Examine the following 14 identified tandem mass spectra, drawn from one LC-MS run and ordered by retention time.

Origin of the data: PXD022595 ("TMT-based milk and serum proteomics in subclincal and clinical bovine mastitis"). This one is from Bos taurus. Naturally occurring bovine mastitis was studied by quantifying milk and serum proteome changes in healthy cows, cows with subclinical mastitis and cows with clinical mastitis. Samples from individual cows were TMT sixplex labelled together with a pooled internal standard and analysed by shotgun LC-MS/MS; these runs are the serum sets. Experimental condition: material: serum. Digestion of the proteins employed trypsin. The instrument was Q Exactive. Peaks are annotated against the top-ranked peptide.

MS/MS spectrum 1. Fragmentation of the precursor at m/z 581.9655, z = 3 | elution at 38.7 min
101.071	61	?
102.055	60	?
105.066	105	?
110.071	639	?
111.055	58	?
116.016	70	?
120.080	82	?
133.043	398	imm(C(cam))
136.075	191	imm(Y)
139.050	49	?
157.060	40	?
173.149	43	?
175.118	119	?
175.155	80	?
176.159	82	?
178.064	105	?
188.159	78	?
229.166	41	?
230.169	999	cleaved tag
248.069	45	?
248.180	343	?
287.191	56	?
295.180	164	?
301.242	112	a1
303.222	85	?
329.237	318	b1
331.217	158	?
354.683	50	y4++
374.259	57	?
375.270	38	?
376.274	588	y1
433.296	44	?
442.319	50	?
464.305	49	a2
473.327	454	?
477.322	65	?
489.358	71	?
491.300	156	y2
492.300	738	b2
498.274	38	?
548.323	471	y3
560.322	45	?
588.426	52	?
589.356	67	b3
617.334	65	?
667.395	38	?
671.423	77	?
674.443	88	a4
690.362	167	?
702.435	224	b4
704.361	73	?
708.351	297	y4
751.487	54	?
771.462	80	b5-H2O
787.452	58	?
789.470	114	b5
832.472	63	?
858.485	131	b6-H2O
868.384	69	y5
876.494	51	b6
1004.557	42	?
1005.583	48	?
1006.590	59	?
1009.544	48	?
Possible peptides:
1. [+229.1629]-VYPLSSC[+57.0215]C[+57.0215]GDK[+229.1629], confident
Backbone bonds with an ion: 10 of 10; Protein: Ig-like domain-containing protein (A0A3Q1M3L6); Observed mass: 1742.875 Da

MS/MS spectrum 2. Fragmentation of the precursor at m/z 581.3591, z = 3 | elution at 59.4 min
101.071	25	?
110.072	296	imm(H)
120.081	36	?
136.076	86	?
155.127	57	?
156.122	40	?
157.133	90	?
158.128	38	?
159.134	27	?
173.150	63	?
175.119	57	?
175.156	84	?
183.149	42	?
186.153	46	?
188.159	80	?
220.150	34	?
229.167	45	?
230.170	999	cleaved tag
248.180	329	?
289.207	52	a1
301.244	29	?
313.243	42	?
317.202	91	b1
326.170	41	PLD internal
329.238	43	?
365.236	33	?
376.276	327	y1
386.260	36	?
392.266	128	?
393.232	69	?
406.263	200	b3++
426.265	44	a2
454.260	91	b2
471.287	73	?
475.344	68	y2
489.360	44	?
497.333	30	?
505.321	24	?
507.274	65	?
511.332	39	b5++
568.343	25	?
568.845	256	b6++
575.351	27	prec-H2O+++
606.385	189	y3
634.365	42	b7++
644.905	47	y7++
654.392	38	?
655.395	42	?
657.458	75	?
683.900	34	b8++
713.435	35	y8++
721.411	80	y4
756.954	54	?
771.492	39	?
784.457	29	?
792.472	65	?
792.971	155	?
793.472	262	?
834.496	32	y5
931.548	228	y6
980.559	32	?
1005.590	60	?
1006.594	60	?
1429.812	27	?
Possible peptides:
1. [+229.1629]-SHK[+229.1629]PLDMVK[+229.1629], confident
Backbone bonds with an ion: 8 of 8; Observed mass: 1741.055 Da

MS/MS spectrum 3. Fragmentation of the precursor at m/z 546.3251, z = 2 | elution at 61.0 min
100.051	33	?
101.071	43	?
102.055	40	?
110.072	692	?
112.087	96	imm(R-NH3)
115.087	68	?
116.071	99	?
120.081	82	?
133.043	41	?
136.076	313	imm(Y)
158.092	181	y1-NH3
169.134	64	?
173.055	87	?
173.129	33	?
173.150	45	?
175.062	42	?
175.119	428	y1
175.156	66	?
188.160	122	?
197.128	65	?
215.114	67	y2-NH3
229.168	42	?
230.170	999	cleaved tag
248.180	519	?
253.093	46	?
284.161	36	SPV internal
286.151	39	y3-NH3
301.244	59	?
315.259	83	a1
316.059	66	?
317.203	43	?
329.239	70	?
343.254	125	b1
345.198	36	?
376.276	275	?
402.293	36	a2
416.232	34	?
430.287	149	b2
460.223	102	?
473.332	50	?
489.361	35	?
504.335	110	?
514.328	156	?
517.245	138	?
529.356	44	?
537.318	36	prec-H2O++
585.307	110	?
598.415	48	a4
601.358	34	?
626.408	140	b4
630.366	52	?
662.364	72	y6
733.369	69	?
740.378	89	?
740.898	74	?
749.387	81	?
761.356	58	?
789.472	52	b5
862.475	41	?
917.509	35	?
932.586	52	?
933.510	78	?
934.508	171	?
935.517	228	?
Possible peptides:
1. [+229.1629]-LSPVYAGR, confident
Backbone bonds with an ion: 5 of 7; Protein: von Willebrand factor (VWF, P80012); Observed mass: 1090.636 Da

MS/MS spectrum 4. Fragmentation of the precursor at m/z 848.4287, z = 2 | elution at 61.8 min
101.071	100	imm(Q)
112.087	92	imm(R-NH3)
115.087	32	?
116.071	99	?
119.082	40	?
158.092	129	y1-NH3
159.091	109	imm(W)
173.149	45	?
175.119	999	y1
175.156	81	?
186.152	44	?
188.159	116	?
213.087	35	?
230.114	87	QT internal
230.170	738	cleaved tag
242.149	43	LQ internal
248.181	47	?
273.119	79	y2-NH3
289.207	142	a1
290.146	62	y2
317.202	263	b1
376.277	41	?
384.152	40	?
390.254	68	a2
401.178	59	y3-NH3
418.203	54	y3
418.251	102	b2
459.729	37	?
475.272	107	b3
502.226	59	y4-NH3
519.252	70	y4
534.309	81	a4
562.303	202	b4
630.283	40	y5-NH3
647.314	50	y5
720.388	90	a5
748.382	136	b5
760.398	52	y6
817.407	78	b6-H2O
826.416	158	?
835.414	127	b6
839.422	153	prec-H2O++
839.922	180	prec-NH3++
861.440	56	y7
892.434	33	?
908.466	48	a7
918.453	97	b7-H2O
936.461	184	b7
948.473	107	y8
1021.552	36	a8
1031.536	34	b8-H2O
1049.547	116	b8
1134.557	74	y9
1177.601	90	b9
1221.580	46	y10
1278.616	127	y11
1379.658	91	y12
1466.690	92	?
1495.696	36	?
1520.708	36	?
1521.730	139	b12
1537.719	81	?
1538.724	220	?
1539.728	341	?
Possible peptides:
1. [+229.1629]-STGSWSTLQTQDR, confident
Backbone bonds with an ion: 12 of 12; Observed mass: 1694.843 Da

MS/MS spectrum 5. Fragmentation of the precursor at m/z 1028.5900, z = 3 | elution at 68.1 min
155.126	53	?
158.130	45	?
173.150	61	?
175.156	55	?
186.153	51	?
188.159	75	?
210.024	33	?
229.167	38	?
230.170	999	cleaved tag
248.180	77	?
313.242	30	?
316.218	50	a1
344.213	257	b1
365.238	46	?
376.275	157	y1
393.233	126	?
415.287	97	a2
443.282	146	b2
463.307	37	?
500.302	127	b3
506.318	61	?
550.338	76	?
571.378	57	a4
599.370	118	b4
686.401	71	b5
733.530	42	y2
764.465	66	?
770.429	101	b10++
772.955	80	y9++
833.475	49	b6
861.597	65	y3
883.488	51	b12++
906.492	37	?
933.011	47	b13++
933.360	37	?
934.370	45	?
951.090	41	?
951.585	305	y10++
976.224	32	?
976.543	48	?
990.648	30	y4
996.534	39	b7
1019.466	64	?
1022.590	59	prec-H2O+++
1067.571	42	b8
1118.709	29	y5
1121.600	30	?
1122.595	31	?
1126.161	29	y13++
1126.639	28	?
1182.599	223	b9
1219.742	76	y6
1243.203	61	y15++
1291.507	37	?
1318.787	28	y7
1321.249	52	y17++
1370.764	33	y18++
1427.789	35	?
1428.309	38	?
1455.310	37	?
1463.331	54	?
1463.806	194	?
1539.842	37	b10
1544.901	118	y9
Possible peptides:
1. [+229.1629]-NVGVSFYADK[+229.1629]PEVTQEQK[+229.1629]K[+229.1629], confident
Backbone bonds with an ion: 17 of 18; Observed mass: 3082.748 Da

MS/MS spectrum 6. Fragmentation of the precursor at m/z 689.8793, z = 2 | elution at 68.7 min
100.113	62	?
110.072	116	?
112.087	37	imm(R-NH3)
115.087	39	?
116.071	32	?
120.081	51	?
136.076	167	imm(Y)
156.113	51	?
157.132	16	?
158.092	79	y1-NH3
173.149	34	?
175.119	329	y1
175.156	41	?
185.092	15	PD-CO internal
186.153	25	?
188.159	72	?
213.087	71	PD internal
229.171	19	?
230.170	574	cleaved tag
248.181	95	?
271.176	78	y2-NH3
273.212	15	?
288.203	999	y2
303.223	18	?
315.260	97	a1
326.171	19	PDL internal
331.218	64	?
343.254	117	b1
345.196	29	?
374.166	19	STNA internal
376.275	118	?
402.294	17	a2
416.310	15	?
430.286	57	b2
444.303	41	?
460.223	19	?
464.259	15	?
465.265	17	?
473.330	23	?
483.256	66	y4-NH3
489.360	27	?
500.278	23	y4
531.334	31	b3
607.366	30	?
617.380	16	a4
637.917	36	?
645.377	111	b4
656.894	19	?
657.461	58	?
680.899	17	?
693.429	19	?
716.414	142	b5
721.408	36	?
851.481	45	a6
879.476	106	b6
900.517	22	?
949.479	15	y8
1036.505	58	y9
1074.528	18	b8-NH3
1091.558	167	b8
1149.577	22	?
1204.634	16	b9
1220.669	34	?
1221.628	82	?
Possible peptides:
1. [+229.1629]-LSTNAYPDLR, confident
Backbone bonds with an ion: 8 of 9; Protein: Vitamin K-dependent protein S (PROS1, P07224); Observed mass: 1377.744 Da

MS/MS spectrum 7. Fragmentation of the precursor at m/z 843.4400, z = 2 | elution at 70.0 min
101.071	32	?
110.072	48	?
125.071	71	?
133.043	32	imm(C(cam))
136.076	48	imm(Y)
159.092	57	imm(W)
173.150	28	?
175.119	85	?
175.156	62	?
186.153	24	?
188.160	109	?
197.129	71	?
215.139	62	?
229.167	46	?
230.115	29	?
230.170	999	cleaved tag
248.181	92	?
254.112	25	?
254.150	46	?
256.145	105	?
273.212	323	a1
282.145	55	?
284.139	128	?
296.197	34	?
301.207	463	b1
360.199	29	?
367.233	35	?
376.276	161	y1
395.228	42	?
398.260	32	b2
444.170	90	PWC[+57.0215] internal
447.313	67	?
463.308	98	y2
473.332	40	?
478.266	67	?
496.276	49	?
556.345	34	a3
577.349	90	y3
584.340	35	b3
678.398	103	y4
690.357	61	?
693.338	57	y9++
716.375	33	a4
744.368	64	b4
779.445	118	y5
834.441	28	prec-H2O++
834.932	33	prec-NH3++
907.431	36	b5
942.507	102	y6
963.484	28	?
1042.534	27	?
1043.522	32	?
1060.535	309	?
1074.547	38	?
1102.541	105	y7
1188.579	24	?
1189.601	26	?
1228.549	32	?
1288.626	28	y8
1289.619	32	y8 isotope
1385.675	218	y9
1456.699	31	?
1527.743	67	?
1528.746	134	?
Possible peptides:
1. [+229.1629]-APWC[+57.0215]YTTNSK[+229.1629], confident
Backbone bonds with an ion: 9 of 9; Protein: Plasminogen (PLG, E1B726); Observed mass: 1684.865 Da

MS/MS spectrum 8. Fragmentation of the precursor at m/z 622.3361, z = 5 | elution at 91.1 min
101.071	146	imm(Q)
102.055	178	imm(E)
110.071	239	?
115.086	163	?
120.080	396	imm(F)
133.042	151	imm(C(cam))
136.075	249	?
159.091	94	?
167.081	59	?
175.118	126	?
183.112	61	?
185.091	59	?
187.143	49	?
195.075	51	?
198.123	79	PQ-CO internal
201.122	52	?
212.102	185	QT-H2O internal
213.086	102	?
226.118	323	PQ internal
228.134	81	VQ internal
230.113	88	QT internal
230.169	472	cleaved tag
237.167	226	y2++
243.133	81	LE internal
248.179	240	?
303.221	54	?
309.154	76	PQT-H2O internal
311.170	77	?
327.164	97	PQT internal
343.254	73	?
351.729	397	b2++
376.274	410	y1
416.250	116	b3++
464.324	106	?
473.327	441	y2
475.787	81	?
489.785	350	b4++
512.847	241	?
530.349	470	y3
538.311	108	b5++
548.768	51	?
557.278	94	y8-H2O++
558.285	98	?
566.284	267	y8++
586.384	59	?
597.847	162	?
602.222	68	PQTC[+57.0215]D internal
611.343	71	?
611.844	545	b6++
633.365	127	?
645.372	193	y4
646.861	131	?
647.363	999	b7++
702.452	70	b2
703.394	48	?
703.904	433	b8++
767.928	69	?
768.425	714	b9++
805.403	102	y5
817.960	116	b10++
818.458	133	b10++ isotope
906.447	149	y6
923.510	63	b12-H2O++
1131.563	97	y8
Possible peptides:
1. [+229.1629]-K[+229.1629]DEFPFALEVQTLPQTC[+57.0215]DGPK[+229.1629], probable
Backbone bonds with an ion: 16 of 20; Protein: Alpha-2-macroglobulin (A2M, Q7SIH1); Observed mass: 3106.644 Da

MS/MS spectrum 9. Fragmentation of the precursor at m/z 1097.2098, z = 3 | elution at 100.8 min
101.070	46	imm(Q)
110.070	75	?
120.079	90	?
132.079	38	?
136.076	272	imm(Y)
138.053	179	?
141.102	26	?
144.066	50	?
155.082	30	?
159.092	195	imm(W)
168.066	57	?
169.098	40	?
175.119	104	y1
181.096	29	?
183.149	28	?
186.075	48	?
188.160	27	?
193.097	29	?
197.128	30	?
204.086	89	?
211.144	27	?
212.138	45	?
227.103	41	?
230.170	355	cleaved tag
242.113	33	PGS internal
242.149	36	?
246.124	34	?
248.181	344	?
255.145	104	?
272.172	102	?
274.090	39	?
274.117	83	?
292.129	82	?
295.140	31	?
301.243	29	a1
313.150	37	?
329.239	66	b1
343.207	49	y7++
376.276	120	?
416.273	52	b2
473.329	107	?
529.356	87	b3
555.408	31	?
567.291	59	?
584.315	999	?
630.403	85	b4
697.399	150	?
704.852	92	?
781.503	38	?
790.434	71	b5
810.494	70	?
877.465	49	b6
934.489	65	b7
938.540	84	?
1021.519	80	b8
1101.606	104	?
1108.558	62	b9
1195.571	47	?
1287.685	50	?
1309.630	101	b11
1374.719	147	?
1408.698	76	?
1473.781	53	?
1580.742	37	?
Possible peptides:
1. [+229.1629]-VSITC[+57.0215]SGSSSNIGSYNVGWYQQVPGSGLR, probable
Backbone bonds with an ion: 12 of 28; Observed mass: 3288.608 Da

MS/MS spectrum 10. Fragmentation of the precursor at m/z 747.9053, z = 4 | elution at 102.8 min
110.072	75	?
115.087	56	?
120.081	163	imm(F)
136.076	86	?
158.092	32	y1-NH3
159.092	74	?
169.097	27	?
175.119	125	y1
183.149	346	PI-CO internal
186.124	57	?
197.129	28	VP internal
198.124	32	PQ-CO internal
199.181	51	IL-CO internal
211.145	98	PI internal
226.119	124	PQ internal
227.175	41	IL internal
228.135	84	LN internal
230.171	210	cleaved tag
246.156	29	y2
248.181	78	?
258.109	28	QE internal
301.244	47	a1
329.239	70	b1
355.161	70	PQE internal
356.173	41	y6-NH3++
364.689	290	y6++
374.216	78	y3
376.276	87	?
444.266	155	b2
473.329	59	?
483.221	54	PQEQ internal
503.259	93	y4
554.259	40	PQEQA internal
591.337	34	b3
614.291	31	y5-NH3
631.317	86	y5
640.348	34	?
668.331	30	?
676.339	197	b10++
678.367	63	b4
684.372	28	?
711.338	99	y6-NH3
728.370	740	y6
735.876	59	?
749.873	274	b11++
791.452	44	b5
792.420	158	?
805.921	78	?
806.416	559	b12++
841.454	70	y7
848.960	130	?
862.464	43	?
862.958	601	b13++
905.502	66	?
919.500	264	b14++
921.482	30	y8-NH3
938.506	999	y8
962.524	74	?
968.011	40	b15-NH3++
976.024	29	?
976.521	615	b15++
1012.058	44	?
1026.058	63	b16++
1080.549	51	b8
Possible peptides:
1. [+229.1629]-VDFSLSSDRDFILLNVPIPQEQAR, confident
Backbone bonds with an ion: 20 of 23; Protein: Complement component 4A (C4A, A0AAA9S3H4); Observed mass: 2987.592 Da

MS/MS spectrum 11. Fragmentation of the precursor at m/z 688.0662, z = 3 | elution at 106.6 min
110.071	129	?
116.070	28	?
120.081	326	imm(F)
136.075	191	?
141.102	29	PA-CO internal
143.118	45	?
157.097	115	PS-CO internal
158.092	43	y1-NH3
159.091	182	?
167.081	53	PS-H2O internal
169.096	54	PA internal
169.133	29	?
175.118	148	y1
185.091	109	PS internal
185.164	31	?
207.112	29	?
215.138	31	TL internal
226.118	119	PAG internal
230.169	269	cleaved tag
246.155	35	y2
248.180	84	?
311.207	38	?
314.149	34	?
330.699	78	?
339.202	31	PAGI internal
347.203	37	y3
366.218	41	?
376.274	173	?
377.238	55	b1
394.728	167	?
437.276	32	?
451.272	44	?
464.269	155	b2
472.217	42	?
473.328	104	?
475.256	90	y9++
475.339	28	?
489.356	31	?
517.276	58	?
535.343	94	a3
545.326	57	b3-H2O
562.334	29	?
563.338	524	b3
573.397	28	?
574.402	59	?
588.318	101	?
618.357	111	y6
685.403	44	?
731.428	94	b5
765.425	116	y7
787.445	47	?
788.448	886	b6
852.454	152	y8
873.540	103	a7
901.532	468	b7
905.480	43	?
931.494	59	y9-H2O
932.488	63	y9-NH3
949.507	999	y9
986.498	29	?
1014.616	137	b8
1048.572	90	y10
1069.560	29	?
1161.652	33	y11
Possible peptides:
1. [+229.1629]-FSVPAGILVPSFGTLTAR, confident
Backbone bonds with an ion: 14 of 17; Protein: Apolipoprotein B (APOB, E1BNR0); Observed mass: 2061.177 Da

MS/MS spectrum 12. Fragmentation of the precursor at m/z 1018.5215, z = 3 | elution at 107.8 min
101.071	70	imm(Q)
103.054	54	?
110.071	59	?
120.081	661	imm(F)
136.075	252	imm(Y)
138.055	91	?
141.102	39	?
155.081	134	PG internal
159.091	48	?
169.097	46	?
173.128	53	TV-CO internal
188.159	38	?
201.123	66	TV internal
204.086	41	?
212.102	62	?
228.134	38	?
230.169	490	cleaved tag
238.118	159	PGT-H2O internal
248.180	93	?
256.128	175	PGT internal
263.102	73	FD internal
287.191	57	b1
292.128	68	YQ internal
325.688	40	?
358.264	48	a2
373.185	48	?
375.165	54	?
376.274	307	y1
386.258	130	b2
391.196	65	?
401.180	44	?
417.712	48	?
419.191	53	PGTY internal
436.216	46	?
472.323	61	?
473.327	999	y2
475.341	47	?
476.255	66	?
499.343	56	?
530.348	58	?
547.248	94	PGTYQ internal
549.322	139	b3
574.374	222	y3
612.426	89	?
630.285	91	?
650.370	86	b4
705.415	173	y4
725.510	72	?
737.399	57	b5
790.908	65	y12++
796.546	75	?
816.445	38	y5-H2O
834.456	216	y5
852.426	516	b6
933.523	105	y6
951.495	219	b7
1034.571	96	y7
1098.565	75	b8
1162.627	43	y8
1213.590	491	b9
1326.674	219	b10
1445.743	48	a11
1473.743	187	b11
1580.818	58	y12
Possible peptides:
1. [+229.1629]-GVYTSDVFDLFPGTYQTVEMTPK[+229.1629], confident
Backbone bonds with an ion: 19 of 22; Protein: ferroxidase (CP, A0AAA9T0U0); Observed mass: 3052.543 Da

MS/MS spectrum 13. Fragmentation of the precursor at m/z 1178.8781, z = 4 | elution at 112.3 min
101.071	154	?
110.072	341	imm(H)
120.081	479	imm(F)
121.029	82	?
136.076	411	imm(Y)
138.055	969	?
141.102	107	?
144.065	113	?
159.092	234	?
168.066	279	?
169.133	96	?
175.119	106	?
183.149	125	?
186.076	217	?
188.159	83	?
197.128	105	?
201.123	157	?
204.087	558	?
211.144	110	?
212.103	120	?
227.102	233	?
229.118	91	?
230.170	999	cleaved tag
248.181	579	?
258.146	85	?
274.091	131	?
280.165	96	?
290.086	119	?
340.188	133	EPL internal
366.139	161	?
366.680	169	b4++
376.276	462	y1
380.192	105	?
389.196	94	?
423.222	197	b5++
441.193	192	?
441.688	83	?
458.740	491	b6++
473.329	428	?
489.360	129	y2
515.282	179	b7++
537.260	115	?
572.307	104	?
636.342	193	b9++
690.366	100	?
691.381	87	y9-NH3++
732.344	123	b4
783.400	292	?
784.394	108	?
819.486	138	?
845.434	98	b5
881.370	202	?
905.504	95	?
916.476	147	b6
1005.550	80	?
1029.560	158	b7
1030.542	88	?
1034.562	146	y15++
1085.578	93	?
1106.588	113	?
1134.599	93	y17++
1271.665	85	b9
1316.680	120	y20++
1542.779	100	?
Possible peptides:
1. [+229.1629]-YSHDIALLELDEPLELNSYVTPIC[+57.0215]IADRDYTNIFLK[+229.1629], probable
Backbone bonds with an ion: 10 of 35; Protein: Coagulation factor IX (F9, P00741); Observed mass: 4711.483 Da

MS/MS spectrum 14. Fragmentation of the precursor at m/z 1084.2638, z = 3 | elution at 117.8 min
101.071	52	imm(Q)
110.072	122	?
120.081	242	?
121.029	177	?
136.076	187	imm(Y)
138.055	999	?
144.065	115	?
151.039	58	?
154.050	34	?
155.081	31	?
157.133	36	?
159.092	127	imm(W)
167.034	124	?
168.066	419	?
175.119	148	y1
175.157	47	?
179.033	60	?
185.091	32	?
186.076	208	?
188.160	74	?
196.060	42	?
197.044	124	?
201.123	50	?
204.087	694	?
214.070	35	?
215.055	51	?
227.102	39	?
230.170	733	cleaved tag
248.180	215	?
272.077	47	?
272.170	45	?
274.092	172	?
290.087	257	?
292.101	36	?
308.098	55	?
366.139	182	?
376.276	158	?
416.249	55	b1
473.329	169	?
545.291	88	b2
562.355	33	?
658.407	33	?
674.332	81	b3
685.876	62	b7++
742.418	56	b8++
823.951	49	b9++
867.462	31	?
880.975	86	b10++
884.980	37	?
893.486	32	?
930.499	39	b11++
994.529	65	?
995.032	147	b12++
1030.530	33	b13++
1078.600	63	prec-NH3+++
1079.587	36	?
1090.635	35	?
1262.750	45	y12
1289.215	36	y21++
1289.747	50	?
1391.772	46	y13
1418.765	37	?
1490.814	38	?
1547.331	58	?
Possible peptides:
1. [+229.1629]-WEEPNQK[+229.1629]LYNVEATSYALLALLAR, probable
Backbone bonds with an ion: 11 of 23; Observed mass: 3249.770 Da